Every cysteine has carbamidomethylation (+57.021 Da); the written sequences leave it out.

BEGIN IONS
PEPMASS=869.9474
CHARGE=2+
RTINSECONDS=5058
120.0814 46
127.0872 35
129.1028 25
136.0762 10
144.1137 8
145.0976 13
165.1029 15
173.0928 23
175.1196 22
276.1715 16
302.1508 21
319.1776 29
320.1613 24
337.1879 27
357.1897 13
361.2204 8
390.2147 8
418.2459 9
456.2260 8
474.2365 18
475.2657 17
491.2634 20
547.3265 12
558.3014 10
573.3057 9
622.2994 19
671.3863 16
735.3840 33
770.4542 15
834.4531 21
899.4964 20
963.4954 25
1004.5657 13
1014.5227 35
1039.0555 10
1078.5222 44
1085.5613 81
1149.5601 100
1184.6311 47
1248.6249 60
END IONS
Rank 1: TAFK(carb)VADEVLM(ox)NSVR
Conf.: good
Chemical formula: C74H123N21O25S | Bonds covered: 12 of 14 | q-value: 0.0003 | Neutral mass: 1737.880 Da | Residues whose order the peaks leave open: T1-A2, S13-V14
Fragment matches:
175.1196  y1
361.2204  y3
475.2657  y4
622.2994  y5
735.3840  y6
834.4531  y7
963.4954  y8
1078.5222  y9
1149.5601  y10
1248.6249  y11
173.0928  b2
320.1613  b3
491.2634  b4
558.3014  y5-CH4SO
671.3863  y6-CH4SO
770.4542  y7-CH4SO
899.4964  y8-CH4SO
1014.5227  y9-CH4SO
1085.5613  y10-CH4SO
1184.6311  y11-CH4SO
302.1508  b3-H2O
474.2365  b4-NH3
573.3057  b5-NH3
145.0976  a2
319.1776  int(FK(carb))
390.2147  int(AFK(carb))
418.2459  int(FK(carb)V)
120.0814  Imm-F

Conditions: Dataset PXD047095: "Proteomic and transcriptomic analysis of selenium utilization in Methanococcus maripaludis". Organism(s): Methanococcus maripaludis. Cell pellets lysed in urea/thiourea, reduced with DTT, alkylated with iodoacetamide, trypsin digested, ZipTip C18 desalted; nanoLC on Acclaim PepMap C18 with label-free DDA on a Q Exactive HF via NanoMate. Digestion protease: trypsin. Precursors were fragmented using HCD.